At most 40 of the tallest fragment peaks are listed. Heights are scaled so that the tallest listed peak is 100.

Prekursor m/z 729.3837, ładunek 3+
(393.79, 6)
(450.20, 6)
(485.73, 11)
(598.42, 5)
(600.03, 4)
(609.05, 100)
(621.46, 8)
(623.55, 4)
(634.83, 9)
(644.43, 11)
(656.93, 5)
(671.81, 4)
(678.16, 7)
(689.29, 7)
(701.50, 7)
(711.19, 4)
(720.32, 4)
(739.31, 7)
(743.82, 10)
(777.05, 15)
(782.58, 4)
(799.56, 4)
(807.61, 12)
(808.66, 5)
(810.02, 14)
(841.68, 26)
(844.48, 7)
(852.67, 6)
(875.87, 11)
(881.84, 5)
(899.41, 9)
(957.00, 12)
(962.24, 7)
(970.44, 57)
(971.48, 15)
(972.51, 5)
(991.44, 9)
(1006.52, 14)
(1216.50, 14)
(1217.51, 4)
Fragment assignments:
844.48	y6
991.44	y7
1216.50	y10
609.05	y10(2+)
644.43	y11(2+)
689.29	b4
899.41	b6
970.44	b7
485.73	b7(2+)
671.81	b11(2+)
957.00	b15(2+)
1006.52	b16(2+)
777.05	b12-H2O(2+)
971.48	b7+i
1217.51	y10+i
Assignment: [TMT6plex]-WSADPLAPGAFC[Nethylmaleimide]TQIVR - 0.90
PTMs: a TMT 6/10/11-plex tag on the N-terminus and N-ethylmaleimide on C12
Calculated mass: 2185.1193 Da
Neutral mass: 2185.129 Da
Stretches of unproven order: W1-D4, P5-L6, P8-A10, C12-I15

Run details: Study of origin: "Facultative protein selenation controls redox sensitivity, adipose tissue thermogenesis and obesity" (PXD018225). Material from Mus musculus was analysed. Proteolysis: trypsin. The peptide ions were fragmented by CID; the mass spectrometer was LTQ Orbitrap Velos. Fragment masses are of low resolution, good to about 0.5 m/z.